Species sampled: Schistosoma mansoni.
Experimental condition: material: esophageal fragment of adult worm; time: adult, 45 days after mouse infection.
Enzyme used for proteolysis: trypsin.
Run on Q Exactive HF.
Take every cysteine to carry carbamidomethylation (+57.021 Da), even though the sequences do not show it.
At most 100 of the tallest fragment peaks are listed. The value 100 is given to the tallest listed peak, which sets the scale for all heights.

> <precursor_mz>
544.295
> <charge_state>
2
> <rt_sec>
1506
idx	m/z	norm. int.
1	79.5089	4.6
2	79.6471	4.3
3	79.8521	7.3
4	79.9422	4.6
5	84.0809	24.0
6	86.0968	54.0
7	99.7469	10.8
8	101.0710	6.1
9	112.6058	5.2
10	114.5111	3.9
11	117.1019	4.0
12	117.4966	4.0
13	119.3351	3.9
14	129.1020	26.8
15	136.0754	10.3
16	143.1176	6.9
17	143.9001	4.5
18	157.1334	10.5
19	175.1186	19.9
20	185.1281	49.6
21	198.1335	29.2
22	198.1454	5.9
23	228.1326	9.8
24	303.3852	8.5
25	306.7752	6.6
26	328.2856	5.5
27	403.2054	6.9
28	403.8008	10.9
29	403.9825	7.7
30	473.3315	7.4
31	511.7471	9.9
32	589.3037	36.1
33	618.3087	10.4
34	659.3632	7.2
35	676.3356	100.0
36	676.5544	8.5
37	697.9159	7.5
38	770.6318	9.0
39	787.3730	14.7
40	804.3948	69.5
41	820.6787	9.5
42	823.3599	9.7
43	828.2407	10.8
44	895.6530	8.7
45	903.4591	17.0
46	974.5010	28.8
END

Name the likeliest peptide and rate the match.
- LAVQSSVNNR: confident, 99%

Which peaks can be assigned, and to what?
86.10 -> Imm-L/I, 101.07 -> Imm-Q, 157.13 -> a2, 175.12 -> y1, 185.13 -> b2, 228.13 -> int VQ, 403.21 -> y3, 589.30 -> y5, 676.34 -> y6, 787.37 -> y7-NH3, 804.39 -> y7, 903.46 -> y8, 974.50 -> y9

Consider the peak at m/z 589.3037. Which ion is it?
m/z 589.3037 corresponds to y5, i.e. the last 5 residues (SVNNR), charge 1+.